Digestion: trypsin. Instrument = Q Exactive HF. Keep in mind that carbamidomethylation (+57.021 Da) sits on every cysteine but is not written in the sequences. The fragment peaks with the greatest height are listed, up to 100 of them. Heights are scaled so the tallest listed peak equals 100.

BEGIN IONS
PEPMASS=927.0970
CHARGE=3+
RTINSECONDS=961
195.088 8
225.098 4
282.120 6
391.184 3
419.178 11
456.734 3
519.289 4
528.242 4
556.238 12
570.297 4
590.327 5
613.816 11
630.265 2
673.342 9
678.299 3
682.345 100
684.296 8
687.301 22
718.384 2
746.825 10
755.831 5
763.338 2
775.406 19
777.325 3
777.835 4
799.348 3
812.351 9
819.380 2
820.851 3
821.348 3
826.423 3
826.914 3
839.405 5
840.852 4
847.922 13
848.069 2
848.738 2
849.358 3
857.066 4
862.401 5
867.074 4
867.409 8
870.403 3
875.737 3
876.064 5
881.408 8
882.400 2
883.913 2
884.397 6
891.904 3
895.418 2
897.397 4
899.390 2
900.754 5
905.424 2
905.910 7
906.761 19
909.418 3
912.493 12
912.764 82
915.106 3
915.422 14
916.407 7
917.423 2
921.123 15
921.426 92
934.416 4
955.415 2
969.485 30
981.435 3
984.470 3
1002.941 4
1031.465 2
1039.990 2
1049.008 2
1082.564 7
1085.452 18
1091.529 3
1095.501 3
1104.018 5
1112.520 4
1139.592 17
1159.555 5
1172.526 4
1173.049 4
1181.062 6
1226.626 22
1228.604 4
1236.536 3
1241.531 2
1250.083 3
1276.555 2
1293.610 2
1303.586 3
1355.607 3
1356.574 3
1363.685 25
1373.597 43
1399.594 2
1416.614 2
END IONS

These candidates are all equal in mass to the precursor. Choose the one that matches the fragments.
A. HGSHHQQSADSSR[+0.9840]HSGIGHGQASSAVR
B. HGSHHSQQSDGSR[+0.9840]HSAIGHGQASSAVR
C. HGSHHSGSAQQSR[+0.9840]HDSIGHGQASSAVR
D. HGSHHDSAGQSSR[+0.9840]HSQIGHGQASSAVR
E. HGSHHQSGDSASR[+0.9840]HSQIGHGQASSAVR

Candidate A.

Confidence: 90%
Peaks accounted for: 195.09: b2, 225.10: internal-SH, 282.12: b3, 391.18: a4, 419.18: b4, 456.73: y9^2, 519.29: y5, 528.24: a5, 556.24: b5, 570.30: y12^2, 590.33: y6, 613.82: y13^2, 630.27: b12^2, 673.34: y14-H2O^2, 682.35: y14^2, 684.30: b6, 718.38: y7, 775.41: y8, 777.33: b14^2, 812.35: b7, 820.85: b15^2, 821.35: b15^2 iso1, 839.41: y17-NH3^2, 840.85: b16-NH3^2, 847.92: y17^2, 849.36: b16^2, 862.40: y25^3, 881.41: y26^3, 897.40: b17-NH3^2, 899.39: b8, 905.42: y18^2, 905.91: b17^2, 921.43: p-NH3^3, 934.42: b18^2, 969.49: y10, 984.47: y20^2, 1002.94: b19^2, 1031.47: b20^2, 1039.99: y21-NH3^2, 1082.56: y11, 1085.45: b10, 1104.02: y22-NH3^2, 1112.52: y22^2, 1139.59: y12, 1181.06: y23^2, 1226.63: y13, 1363.69: y14, 1399.59: b13-NH3, 1416.61: b13